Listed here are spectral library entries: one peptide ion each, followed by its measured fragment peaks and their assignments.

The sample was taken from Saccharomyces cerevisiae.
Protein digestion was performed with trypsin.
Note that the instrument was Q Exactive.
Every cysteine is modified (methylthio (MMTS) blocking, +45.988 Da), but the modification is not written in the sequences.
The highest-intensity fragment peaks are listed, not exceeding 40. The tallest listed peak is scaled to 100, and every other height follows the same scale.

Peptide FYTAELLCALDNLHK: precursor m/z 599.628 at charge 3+
(129.102 11) y1-H2O
(130.086 12) y1-NH3
(136.075 100) immonium Y
(145.097 16) int TA-CO
(147.112 16) y1
(173.092 32) int TA
(175.119 4)
(199.180 9) int LL-CO
(201.086 11) int AE
(201.102 21)
(215.138 14) int EL-CO
(227.175 18) int LL
(228.134 9) int NL
(229.118 4) int LD
(243.133 10) int EL
(255.146 10)
(257.161 6)
(258.145 14)
(266.161 13) y2-H2O
(267.244 4)
(275.171 17)
(283.143 78) a2
(284.172 27) y2
(302.134 41) int TAE
(311.139 16) b2
(314.170 5) int AEL
(318.144 5)
(374.240 18)
(415.220 15) int TAEL
(511.296 21) y4
(581.338 11)
(594.253 5) b5-H2O
(626.324 32) y5
(707.336 5) b6-H2O
(739.408 27) y6
(810.444 27) y7
(942.425 4)
(959.440 68) y8
(1072.528 28) y9
(1185.614 10) y10
Assignment confidence: secure, 99%

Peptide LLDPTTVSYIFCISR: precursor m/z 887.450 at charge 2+
(129.102 20)
(136.075 28) immonium Y
(138.055 9)
(147.112 6)
(171.112 9) int PT-CO
(173.127 7)
(175.118 24) y1
(199.107 18) int PT
(199.180 44) a2
(213.159 8)
(219.079 6)
(227.174 26) b2
(228.132 7)
(229.117 9) int LD
(264.133 8)
(282.144 22)
(288.099 9)
(306.109 7)
(314.131 6) int DPT
(342.202 10) b3
(397.171 9)
(399.223 7) int PTTV
(401.184 7)
(524.231 10) y4
(564.313 6)
(671.301 28) y5
(679.342 7)
(784.375 20) y6
(794.368 25)
(893.440 19)
(947.445 28) y7
(1034.472 100) y8
(1133.540 50) y9
(1234.586 39) y10
(1241.572 19)
(1335.648 19) y11
(1336.629 10)
(1355.643 7)
(1432.698 50) y12
(1547.714 25) y13
Assignment confidence: secure, 99%

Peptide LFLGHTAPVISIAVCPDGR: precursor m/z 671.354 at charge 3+
(169.133 8) int PV-CO
(173.128 21) int IS-CO
(175.119 10) y1
(187.143 11)
(197.128 9) int PV
(201.123 20) int IS
(230.076 18)
(232.139 78) y2
(233.164 10) a2
(261.159 8) b2
(272.160 8) int SIA
(419.234 9) b8²⁺
(427.190 13) y4-NH3
(444.218 32) y4
(559.817 15) b11-H2O²⁺
(568.826 8) b11²⁺
(593.213 67) y5
(628.310 8) y12-NH3²⁺
(669.373 11) b6
(692.283 91) y6
(712.419 8)
(722.394 14) b7-H2O
(740.405 43) b7
(743.470 8)
(745.401 8)
(763.318 100) y7
(856.566 13)
(876.397 16) y8
(882.527 7)
(927.593 20)
(936.526 58) b9
(963.435 34) y9
(997.555 19)
(998.553 33)
(1005.540 10)
(1049.611 11) b10
(1111.637 9)
(1118.630 53) b11-H2O
(1120.622 11)
(1136.641 20) b11
Assignment confidence: secure, 99%

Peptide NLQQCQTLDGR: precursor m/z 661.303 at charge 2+
(101.072 31) immonium Q
(120.081 6)
(129.103 18)
(147.113 13)
(155.118 14)
(175.119 10) y1
(183.113 20)
(200.140 100) a2
(201.124 5)
(213.160 16)
(228.134 27) b2
(232.141 67) y2
(239.113 5)
(240.098 13)
(240.134 22)
(242.150 4) int LQ
(246.182 10)
(257.125 6) int QQ
(268.130 19)
(326.245 6)
(327.247 10)
(339.167 10) b3-NH3
(347.169 17) y3
(356.194 25) b3
(387.204 24)
(415.198 12)
(460.255 20) y4
(538.733 18) y9-H2O²⁺
(561.300 37) y5
(671.346 4) y6-H2O
(672.329 4) y6-NH3
(689.358 15) y6
(765.436 4)
(838.353 66) y7
(845.323 5) b7-NH3
(949.385 17) y8-NH3
(966.413 55) y8
(1076.442 6)
(1077.450 21) y9-NH3
(1094.474 47) y9
Assignment confidence: secure, 99%